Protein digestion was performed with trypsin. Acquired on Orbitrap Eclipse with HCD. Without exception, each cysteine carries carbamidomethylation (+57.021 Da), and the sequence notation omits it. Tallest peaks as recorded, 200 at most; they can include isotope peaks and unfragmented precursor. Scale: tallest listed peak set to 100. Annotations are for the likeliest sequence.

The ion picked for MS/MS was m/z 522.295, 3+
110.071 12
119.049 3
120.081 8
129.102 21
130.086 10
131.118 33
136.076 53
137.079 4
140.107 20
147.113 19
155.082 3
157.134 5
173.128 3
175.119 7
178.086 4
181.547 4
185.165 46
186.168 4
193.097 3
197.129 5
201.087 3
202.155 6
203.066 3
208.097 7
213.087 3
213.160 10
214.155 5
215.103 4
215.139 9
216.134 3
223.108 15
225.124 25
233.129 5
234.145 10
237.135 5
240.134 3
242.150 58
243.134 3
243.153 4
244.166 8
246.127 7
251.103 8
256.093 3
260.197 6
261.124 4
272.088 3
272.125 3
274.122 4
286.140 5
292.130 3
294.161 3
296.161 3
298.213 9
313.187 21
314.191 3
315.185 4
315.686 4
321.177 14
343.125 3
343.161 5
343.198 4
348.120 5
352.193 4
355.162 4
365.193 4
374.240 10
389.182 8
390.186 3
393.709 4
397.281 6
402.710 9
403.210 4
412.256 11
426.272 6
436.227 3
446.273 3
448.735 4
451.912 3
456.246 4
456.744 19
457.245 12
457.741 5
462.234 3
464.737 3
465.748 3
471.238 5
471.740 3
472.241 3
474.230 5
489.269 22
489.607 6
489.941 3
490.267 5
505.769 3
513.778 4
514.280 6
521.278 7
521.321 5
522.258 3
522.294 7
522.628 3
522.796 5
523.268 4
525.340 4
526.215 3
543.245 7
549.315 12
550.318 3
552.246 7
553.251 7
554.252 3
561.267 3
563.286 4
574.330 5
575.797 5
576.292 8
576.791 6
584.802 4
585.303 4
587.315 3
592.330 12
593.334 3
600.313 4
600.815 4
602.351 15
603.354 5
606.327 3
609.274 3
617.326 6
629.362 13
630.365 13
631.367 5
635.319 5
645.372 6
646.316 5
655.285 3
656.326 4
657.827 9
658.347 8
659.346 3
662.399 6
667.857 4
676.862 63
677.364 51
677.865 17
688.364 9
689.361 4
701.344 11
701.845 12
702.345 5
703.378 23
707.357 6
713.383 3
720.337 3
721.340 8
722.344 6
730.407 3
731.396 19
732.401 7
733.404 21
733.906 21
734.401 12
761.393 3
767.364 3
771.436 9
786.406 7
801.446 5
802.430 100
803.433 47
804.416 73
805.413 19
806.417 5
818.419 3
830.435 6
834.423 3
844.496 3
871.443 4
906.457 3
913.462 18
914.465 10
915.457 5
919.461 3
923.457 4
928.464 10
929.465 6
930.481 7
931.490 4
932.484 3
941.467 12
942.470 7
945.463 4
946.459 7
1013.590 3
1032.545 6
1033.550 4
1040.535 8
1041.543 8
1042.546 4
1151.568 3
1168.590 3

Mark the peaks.
147.113 is y1 +K, 234.145 is y2 +S, 321.177 is y3 +S, 592.330 is y6 +TGI, 707.357 is y7 +D, 804.416 is y8 +P, 402.710 is y8(2+), 941.467 is y9 +H, 471.238 is y9(2+), 1040.535 is y10 +V, 1168.590 is y11 +Q, 584.802 is y11(2+), 676.862 is y12(2+) +K(prop), 733.404 is y13(2+) +L, 489.269 is y13(3+), 213.160 is b2 +VL, 397.281 is b3 +K(prop), 525.340 is b4 +Q, 129.102 is y1-H2O, 130.086 is y1-NH3, 216.134 is y2-H2O, 786.406 is y8-H2O, 923.457 is y9-H2O, 462.234 is y9-H2O(2+), 1151.568 is y11-NH3, 575.797 is y11-H2O(2+), 576.292 is y11-NH3(2+), 667.857 is y12-H2O(2+), 185.165 is a2, 522.294 is parent(3+), 365.193 is int QVH, 412.256 is int K(prop)QV, 426.272 is int LK(prop)Q, 549.315 is int K(prop)QVH, 110.071 is H immonium, 186.168 is a2 M+1, 403.210 is y8(2+) M+1, 471.740 is y9(2+) M+1, 472.241 is y9(2+) M+2, 489.607 is y13(3+) M+1, 489.941 is y13(3+) M+2, 522.628 is parent(3+) M+1, 550.318 is int K(prop)QVH M+1, 576.791 is y11-NH3(2+) M+1, 585.303 is y11(2+) M+1, 593.334 is y6 M+1, 677.364 is y12(2+) M+1, 677.865 is y12(2+) M+2, 733.906 is y13(2+) M+1, 734.401 is y13(2+) M+2, 805.413 is y8 M+1, 806.417 is y8 M+2, 942.470 is y9 M+1, 1041.543 is y10 M+1, 1042.546 is y10 M+2

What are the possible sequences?
1) VLK(prop)QVHPDTGISSK, 0.90